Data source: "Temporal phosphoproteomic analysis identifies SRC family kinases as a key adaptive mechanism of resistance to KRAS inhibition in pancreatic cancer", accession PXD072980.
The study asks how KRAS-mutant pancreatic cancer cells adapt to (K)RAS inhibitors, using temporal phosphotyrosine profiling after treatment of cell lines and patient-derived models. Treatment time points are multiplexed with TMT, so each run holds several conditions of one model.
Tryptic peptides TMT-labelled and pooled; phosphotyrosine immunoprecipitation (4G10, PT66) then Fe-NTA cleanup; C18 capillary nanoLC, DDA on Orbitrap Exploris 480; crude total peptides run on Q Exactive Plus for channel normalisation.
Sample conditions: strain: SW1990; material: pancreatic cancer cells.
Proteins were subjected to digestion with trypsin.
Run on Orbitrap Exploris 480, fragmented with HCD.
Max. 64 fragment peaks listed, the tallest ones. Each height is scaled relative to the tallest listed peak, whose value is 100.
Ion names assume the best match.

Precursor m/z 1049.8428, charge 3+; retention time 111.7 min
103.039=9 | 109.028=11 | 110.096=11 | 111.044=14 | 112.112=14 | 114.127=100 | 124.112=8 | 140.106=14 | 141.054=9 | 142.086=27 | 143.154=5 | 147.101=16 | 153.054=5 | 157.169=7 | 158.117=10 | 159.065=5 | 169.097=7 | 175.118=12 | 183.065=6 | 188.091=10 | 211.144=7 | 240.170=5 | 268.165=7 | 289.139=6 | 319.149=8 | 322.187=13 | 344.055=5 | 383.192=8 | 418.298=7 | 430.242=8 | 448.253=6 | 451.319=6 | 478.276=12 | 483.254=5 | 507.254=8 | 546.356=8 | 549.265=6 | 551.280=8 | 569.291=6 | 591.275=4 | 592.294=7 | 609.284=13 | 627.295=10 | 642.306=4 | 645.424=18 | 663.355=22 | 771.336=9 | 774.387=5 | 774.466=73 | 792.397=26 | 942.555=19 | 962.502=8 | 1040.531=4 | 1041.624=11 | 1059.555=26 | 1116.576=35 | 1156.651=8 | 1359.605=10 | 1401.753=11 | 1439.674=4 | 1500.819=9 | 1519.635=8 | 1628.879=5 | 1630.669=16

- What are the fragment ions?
  169.097 -> internal PA, 175.118 -> y1, 268.165 -> internal PAV, 322.187 -> y2, 383.192 -> internal PAVD, 418.298 -> b1, 478.276 -> y4, 546.356 -> b2, 645.424 -> b3, 663.355 -> y6, 774.387 -> y7-H2O, 774.466 -> b4, 792.397 -> y7, 942.555 -> b6, 962.502 -> y9, 1041.624 -> b7, 1059.555 -> y10, 1116.576 -> y11, 1156.651 -> b8, 1359.605 -> y12, 1401.753 -> b11, 1500.819 -> b12, 1519.635 -> y13, 1628.879 -> b13, 1630.669 -> y14-NH3

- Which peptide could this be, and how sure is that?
  [TMTpro]-LQVEPAVDTSGVQC[Carbamidomethyl]Y[Phospho]GPGIEGQGVFR
Chance of being right: 0.99